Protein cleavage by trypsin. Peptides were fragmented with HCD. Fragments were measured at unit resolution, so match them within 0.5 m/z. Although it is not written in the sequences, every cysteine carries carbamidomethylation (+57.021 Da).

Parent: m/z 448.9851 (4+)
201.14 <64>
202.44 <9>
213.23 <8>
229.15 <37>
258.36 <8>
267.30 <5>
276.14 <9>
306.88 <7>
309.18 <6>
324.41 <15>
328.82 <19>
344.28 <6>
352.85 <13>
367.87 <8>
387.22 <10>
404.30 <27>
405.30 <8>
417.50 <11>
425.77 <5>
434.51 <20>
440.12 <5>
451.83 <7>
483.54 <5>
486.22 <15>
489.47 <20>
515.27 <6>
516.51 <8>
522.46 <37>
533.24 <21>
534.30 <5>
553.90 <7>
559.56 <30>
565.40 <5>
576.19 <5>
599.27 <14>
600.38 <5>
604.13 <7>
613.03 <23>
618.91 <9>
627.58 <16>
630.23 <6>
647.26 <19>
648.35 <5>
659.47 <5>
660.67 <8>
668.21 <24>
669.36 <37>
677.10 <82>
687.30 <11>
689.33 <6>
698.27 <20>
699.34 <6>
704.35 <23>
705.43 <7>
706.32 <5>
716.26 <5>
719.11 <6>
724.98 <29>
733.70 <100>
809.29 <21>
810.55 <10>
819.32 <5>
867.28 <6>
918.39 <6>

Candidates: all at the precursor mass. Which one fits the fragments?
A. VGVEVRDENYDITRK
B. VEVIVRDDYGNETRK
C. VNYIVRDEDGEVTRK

B, which is VEVIVRDDYGNETRK.

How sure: 99%
Assignments: 404.30 (y3), 533.24 (y4), 267.30 (y4^2), 647.26 (y5), 324.41 (y5^2), 704.35 (y6), 352.85 (y6^2), 867.28 (y7), 434.51 (y7^2), 627.58 (y10^2), 677.10 (y11^2), 733.70 (y12^2), 489.47 (y12^3), 522.46 (y13^3), 229.15 (b2), 387.22 (y3-17), 515.27 (y4-18), 687.30 (y6-17), 201.14 (a2), 405.30 (y3 isotope), 534.30 (y4 isotope), 648.35 (y5 isotope), 705.43 (y6 isotope)